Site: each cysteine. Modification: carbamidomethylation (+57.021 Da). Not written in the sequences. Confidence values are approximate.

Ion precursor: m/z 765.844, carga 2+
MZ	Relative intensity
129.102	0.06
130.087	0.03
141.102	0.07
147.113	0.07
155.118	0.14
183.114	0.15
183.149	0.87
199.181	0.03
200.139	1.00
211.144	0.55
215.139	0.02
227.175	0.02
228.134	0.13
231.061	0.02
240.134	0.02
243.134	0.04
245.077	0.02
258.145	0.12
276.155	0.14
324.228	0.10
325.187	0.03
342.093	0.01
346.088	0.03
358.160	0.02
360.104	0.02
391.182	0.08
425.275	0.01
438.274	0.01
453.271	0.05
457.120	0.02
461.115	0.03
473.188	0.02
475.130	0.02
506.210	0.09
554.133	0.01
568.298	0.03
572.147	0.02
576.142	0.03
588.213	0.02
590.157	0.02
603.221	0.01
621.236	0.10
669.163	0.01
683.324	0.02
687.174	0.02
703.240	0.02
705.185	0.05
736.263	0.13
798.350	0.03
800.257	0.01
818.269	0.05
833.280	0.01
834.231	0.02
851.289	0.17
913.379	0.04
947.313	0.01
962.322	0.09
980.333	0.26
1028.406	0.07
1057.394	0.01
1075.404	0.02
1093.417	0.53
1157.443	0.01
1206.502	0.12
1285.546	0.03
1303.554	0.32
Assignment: NIPIIEDDDDDEK
Confidence: secure
PTMs: none | Formula: C63H99N15O29 | Theoretical neutral mass: 1529.6733 Da | Explained intensity: 86% | Neutral mass: 1529.673 Da | Residues whose order the peaks leave open: N1-I2
Peak labels:
129.10	y1-H2O
130.09	y1-NH3
147.11	y1
183.15	internal IP-CO
199.18	internal II-CO
200.14	a2
211.14	internal IP
215.14	internal IE-CO
227.18	internal II
228.13	b2
231.06	internal DD
243.13	internal IE
245.08	internal ED
258.15	y2-H2O
276.16	y2
324.23	internal IPI
325.19	b3
342.09	internal EDD-H2O
346.09	internal DDD
358.16	internal IED
360.10	internal EDD
391.18	y3
438.27	b4
453.27	internal PIIE
461.12	internal DDDD
473.19	internal IEDD
475.13	internal EDDD
506.21	y4
568.30	internal PIIED
603.22	y5-H2O
621.24	y5
683.32	internal PIIEDD
736.26	y6
833.28	y7-H2O
851.29	y7
962.32	y8-H2O
980.33	y8
1075.40	y9-H2O
1093.42	y9
1206.50	y10
1285.55	y11-H2O
1303.55	y11

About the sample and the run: Species in the dataset: Spodoptera frugiperda and Trichoplusia ni. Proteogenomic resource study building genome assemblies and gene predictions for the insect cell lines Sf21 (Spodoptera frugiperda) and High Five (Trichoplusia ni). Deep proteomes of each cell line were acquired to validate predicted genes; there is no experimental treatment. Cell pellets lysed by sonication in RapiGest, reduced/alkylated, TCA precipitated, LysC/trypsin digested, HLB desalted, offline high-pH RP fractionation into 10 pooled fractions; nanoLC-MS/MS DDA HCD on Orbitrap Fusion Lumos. The sample: strain: Sf21; material: cells; extract: tryptic peptides, high pH reversed-phase prefractionated; method: MaxQuant Andromeda peak list, HCD FTMS. The enzyme used for digestion was trypsin. Multiply charged fragments may be listed at their singly charged m/z, since the data were charge-deconvoluted.